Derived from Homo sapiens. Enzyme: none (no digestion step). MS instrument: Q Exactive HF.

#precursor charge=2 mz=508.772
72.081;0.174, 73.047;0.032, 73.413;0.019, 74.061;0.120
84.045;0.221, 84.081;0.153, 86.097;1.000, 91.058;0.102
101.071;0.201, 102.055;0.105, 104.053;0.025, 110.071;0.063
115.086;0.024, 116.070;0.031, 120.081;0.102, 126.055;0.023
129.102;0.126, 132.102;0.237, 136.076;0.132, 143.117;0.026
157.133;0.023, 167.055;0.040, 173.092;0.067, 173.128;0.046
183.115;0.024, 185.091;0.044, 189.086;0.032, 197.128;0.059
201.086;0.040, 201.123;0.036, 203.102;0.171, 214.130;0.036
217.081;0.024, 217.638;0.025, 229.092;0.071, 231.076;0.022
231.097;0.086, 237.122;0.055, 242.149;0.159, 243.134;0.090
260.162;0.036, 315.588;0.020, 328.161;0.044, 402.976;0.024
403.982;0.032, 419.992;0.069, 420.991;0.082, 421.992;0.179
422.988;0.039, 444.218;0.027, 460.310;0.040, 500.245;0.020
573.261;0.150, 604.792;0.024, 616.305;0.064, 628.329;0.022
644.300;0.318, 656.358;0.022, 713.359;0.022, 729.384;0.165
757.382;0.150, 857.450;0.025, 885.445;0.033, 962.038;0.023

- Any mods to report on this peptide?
  No reportable modification.

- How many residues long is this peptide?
  9 amino acid residues.

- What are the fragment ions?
  132.10: y1; 260.16: y2; 214.13: b2; 444.22: b4; 573.26: b5; 644.30: b6; 757.38: b7; 885.45: b8; 242.15: y2-H2O; 243.13: y2-NH3; 616.31: a6; 729.38: a7; 857.45: a8; 74.06: imm T; 84.05: imm E-H2O; 86.10: imm L/I; 101.07: imm Q; 102.06: imm E

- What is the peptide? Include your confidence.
  GRTEEALQL (0.99)

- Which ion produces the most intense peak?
  m/z 86.097 is due to imm L/I, that is, the immonium ion of leucine or isoleucine.

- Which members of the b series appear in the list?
  b2, b4, b5, b6, b7 and b8.